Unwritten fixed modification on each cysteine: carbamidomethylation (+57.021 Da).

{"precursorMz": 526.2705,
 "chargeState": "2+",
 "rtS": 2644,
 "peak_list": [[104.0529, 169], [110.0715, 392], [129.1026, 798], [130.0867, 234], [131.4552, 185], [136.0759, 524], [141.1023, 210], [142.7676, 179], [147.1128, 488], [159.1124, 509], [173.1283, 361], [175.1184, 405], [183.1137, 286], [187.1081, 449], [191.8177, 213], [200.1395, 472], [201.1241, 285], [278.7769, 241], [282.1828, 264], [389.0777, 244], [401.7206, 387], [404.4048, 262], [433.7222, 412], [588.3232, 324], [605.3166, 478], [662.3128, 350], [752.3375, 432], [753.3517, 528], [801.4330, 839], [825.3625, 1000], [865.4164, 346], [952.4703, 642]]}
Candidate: VSLM[Oxidation]SEELK
How sure: 0.99
Mods: oxidation on M4 | Elemental formula: C44H78N10O17S | Calculated monoisotopic mass: 1050.5267 Da | Precursor mass error: -0.3 ppm | Backbone bonds with an ion: 5 of 8 | Precursor neutral mass: 1050.526 Da | Order taken from the database: S5-L8
Fragment matches: 104.05 -> imm M, 129.10 -> y1-18, 130.09 -> y1-17, 147.11 -> y1, 159.11 -> a2, 187.11 -> b2, 282.18 -> b3-18, 605.32 -> y5, 752.34 -> y6, 801.43 -> y7-64, 865.42 -> y7, 952.47 -> y8

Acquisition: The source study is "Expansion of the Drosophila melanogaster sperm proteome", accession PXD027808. Organism of origin: Drosophila melanogaster. Sample conditions: strain: w1118; material: sperm from seminal vesicles; time: 7 days old; medium: cornmeal medium. enzyme=trypsin. MS used: Q Exactive.